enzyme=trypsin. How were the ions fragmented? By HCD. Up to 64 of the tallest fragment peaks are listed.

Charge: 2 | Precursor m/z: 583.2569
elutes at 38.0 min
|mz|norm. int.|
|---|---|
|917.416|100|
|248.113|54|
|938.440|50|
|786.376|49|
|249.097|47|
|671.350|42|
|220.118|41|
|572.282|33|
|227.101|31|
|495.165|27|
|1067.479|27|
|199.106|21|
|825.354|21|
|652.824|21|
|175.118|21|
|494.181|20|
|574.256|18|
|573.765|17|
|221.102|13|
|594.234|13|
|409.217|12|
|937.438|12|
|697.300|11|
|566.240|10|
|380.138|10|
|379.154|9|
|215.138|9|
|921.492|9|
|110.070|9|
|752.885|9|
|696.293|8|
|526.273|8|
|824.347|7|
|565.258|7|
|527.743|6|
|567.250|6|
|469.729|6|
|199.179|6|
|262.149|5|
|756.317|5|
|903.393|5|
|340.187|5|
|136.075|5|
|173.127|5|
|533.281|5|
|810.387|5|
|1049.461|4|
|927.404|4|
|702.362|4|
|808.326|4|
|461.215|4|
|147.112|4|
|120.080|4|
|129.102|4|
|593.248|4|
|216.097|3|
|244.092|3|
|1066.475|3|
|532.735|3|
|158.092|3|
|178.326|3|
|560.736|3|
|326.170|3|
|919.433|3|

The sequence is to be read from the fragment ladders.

A precursor at m/z 583.2569 with charge 2+ means a neutral mass of 1164.499 Da.

y ladder (C-terminus first), start = water + proton (19.018):
y1 175.118: +156.100 = R
y2 262.149: +87.031 = S
y3 409.217: +147.068 = F
y4 572.282: +163.065 = Y
y5 671.350: +99.068 = V
y6 786.376: +115.026 = D
y7 917.416: +131.040 = M
The whole peptide (MH+) lies 248.09 above the last y ion, matching maybe M(+15.99) + T; order not shown

In the b series, reading runs from the N-terminus and begins at a proton (1.007):
b2 249.097: +248.090 = maybe M(+15.99) + T; order not shown
b3 380.138: +131.041 = M
b4 495.165: +115.027 = D
b5 594.234: +99.069 = V

Result: <gap 248.090>MDVYFSR, incomplete where a mass is shown.

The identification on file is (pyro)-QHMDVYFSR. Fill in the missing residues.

(pyro)-QH accounts for the 248.090 gap (calc. 248.091).
Total: 1164.502 Da calculated, 1164.499 Da from the precursor.

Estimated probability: 0.99
Peak identities: 110.070 -> immonium H, 120.080 -> immonium F, 136.075 -> immonium Y, 158.092 -> y1-17, 175.118 -> y1, 221.102 -> a2, 249.097 -> b2, 262.149 -> y2, 379.154 -> b6(2+), 380.138 -> b3, 409.217 -> y3, 495.165 -> b4, 527.743 -> y8(2+), 566.240 -> a5, 572.282 -> y4, 574.256 -> parent-18(2+), 594.234 -> b5, 671.350 -> y5, 786.376 -> y6, 917.416 -> y7